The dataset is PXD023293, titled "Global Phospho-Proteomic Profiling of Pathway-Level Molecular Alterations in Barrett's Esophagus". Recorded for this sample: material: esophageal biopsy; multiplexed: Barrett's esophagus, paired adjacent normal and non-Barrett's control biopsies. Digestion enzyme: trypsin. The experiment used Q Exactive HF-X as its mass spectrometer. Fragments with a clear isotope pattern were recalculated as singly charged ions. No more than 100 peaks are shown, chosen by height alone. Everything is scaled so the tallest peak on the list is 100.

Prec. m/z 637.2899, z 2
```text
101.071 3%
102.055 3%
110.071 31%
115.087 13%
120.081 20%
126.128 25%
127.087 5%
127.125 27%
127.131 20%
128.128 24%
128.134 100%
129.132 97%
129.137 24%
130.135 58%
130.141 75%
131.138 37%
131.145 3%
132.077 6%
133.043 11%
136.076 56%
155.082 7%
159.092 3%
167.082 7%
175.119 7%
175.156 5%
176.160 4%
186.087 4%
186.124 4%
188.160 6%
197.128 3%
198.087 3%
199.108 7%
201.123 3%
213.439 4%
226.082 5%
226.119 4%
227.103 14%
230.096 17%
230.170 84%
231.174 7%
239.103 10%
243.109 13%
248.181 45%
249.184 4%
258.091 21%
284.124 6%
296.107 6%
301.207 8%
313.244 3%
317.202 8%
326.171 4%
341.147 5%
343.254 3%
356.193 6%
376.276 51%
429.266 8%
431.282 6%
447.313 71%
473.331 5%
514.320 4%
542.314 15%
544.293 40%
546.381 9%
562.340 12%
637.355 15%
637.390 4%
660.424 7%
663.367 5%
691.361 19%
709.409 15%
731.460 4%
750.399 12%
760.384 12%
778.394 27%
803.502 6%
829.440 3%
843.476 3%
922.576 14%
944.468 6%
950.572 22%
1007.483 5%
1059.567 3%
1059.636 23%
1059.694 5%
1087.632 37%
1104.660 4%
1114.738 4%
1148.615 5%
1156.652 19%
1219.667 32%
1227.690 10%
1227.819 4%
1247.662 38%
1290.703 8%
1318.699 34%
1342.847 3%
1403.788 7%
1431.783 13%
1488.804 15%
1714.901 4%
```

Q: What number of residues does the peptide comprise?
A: Residues: 9.

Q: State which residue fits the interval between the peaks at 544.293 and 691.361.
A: A difference of 147.068 is observed; it matches phenylalanine (F), residue mass 147.068.

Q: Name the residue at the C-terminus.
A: G, that is, glycine.

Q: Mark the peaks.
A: 239.10 y2+ | 301.21 b1+ | 429.27 b2+ | 544.29 b3+ | 691.36 b4+ | 778.39 b5+ | 760.38 b5-H2O+ | 663.37 a4+ | 750.40 a5+ | 101.07 imm. Q | 120.08 imm. F | 133.04 imm. C(cam) | 136.08 imm. Y | 230.17 cleaved tag | 126.13 tag reporter | 127.13 tag reporter | 127.13 tag reporter | 128.13 tag reporter | 128.13 tag reporter | 129.13 tag reporter | 129.14 tag reporter | 130.14 tag reporter | 130.14 tag reporter | 131.14 tag reporter | 131.15 tag reporter | 231.17 cleaved tag isotope

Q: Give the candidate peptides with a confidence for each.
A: [+229.1629]-AQDFSPC[+57.0215]YG
Assignment confidence: 99%